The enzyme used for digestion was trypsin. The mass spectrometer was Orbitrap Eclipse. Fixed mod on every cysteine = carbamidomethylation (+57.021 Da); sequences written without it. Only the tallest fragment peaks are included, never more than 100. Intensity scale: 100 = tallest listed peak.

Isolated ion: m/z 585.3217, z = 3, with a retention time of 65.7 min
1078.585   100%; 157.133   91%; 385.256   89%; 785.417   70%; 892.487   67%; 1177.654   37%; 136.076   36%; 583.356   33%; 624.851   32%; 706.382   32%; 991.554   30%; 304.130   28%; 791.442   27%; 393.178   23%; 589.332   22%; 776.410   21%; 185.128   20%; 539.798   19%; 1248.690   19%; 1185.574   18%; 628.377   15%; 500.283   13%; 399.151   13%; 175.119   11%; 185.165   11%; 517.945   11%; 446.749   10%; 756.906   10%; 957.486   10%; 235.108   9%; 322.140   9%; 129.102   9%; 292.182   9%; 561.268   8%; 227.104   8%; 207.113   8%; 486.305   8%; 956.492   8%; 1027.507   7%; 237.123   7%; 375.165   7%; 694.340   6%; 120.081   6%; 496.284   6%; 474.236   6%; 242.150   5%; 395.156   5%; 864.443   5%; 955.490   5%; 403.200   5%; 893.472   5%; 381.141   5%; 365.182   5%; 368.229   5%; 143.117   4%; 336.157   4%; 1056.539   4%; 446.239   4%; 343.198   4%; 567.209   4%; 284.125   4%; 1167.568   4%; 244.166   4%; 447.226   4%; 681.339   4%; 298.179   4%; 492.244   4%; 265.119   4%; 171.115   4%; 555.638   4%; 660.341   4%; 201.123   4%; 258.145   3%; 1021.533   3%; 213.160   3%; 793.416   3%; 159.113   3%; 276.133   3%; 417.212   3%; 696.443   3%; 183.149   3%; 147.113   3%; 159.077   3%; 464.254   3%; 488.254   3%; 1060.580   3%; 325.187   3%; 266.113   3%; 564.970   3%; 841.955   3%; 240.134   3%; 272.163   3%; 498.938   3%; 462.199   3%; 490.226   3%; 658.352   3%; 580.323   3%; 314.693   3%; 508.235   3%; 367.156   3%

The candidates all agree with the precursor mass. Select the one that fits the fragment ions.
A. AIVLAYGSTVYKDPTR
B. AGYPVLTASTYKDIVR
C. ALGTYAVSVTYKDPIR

C

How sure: 0.99
Annotation: 136.076 = Imm-Y | 157.133 = a2 | 159.077 = internal GT | 175.119 = y1 | 185.128 = b2 | 201.123 = internal VT | 207.113 = internal YA-CO | 235.108 = internal YA | 237.123 = internal TY-CO | 240.134 = internal AVS-H2O | 242.150 = b3 | 258.145 = internal AVS | 265.119 = internal TY | 272.163 = internal LGT | 304.130 = internal GTY-H2O | 314.693 = y5^2+ | 322.140 = internal GTY | 325.187 = b4-H2O | 336.157 = internal TYA | 343.198 = b4 | 368.229 = y3-NH3 | 385.256 = y3 | 393.178 = internal GTYA | 446.749 = y7^2+ | 488.254 = b5-H2O | 496.284 = y8^2+ | 500.283 = y4 | 539.798 = y9^2+ | 580.323 = y10-H2O^2+ | 589.332 = y10^2+ | 624.851 = y11^2+ | 628.377 = y5 | 658.352 = b7-H2O | 706.382 = y12^2+ | 756.906 = y13^2+ | 776.410 = y14-H2O^2+ | 785.417 = y14^2+ | 791.442 = y6 | 841.955 = y15^2+ | 892.487 = y7 | 991.554 = y8 | 1060.580 = y9-H2O | 1078.585 = y9 | 1177.654 = y10 | 1248.690 = y11